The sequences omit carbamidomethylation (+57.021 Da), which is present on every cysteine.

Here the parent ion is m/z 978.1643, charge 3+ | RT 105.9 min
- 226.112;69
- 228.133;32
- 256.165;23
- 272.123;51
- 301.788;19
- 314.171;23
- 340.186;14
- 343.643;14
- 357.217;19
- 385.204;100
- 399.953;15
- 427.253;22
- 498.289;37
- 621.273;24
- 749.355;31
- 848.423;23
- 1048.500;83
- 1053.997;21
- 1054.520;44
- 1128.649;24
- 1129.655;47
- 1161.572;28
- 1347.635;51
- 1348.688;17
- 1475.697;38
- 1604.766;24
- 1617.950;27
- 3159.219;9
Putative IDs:
1) IAAEILNTPELYEQWLAEVKEMADR	good
Modifications: none
Formula: C131H206N32O42S
Error: +0.8 ppm
Intensity explained: 62%
Cleavages seen: 11 of 24
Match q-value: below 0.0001
Protein match: Aspartate aminotransferase (SMACR_08142, A0A8S8ZH96)
Protein positions: 327-351
Taxon: Sordaria macrospora
Neutral mass: 2931.471 Da
Stretches of unproven order: I1-A3, L6-T8, P9-Y12, Q14-W15, A17-E18, E21-R25
Matched peaks: int(LN) 228.13 | b3 256.17 | int(AAE) 272.12 | int(AEI) 314.17 | int(PEL) 340.19 | b4 385.20 | int(AEIL) 427.25 | b5 498.29 | y5 621.27 | y6 749.36 | y7 848.42 | y9 1048.50 | y17++ 1054.00 | y10 1161.57 | y12 1475.70 | y13 1604.77

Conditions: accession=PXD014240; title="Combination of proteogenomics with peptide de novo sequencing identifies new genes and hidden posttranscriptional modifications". The sample was sourced from Sordaria macrospora. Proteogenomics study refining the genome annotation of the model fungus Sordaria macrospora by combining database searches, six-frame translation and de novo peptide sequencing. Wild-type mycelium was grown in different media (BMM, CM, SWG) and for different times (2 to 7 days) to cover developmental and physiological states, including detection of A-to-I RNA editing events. Sample details: strain: R19027 (wild type); genotype: wild type; genome: PRJNA391581; material: mycelium; time: 7 days; medium: BMM liquid medium; method: trypsin digestion, pH 8. The digestion used trypsin.